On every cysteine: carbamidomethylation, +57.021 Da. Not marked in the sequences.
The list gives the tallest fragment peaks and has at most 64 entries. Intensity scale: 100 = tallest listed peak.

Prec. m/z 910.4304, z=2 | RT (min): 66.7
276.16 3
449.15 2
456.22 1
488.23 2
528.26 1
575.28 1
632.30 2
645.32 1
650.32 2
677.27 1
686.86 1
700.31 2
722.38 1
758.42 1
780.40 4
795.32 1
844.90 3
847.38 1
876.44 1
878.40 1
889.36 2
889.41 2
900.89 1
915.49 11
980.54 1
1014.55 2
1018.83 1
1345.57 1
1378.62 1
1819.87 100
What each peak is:
488.23: y4
915.49: y8
1014.55: y9
844.90: y15^2
449.15: b4
Candidate: MMDAEDIVGTLRPDEK
Posterior probability: 0.90
Modifications: none | Chemical formula: C75H126N20O28S2 | Share of listed intensity explained: 13% | Neutral mass: 1818.846 Da | Residues the ladder does not order: M2-A4, E5-I7, G9-R12, P13-K16

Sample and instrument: Enzyme used for proteolysis: trypsin. Measured on timsTOF Pro.